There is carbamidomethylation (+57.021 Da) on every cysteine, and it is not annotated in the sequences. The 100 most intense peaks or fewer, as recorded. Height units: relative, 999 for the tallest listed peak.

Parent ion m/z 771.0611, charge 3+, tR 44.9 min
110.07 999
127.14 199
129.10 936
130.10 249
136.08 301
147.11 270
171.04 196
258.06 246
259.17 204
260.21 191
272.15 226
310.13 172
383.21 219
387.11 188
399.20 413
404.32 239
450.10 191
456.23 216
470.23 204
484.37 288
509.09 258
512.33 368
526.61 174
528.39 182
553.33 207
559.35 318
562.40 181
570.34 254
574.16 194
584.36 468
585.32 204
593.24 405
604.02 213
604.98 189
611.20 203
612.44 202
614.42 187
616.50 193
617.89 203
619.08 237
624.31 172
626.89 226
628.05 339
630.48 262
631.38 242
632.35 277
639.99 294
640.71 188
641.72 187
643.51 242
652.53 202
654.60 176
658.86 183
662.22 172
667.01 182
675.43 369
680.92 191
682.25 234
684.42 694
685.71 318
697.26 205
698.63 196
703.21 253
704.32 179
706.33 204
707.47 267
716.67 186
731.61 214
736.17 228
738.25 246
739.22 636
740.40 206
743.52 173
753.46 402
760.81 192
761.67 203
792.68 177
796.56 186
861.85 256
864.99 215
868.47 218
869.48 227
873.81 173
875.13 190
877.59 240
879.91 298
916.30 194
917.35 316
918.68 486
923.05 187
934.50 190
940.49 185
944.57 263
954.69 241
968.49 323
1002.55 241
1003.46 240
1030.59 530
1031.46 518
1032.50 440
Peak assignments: y1 = 147.11 | y3 = 404.32 | y6 = 675.43 | y9 = 944.57 | b2 = 272.15 | b8 = 917.35 | b9 = 1030.59 | b10++ = 584.36 | b12++ = 684.42 | b18++ = 954.69 | a1 or y1-H2O = 129.10 | H immonium = 110.07
Assignment: RDPFQESGLHLSPTAAEAKEK 99%
Mods: none
Elemental formula: C100H159N29O34
Calculated mass: 2310.1604 Da
Precursor mass error: +0.5 ppm
Matched intensity: 21%
From protein: Na(+)/H(+) exchange regulatory cofactor NHE-RF2 (Nherf2, Q9JHL1)
Residues: 292-312
Protein's organism: Mus musculus
Residues the ladder does not order: R1-D2, P3-G8, L11-S12, P13-A15, A16-A18, K19-E20

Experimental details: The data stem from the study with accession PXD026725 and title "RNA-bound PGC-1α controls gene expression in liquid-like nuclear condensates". Sample origin: Mus musculus. Cleavage enzyme: trypsin. Expect fragment mass errors of up to 0.5 m/z.